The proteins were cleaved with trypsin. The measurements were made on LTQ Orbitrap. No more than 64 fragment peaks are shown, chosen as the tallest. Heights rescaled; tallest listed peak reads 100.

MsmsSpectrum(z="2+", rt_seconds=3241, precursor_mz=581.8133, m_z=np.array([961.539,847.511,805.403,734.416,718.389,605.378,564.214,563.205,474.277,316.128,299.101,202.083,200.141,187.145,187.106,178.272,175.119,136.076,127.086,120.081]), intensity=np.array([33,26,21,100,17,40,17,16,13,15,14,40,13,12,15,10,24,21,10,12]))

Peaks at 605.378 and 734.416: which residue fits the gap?
The spacing of 129.038 matches glutamate (E), whose residue mass is 129.043.

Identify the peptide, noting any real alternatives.
  SNNIEFLVAR	99%

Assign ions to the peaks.
y(1) (175.119); y(5) (605.378); y(6) (734.416); y(7) (847.511); y(8) (961.539); b(2) (202.083); b(3) (316.128); b(3)-NH3 (299.101); Imm-F (120.081)

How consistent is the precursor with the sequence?
The theoretical value, m/z 581.8144, yields a relative error of -1.9 ppm.

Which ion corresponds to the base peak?
m/z 734.416 is identified as y(6), representing the last 6 residues (EFLVAR), charge 1+.

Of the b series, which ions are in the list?
b2 and b3.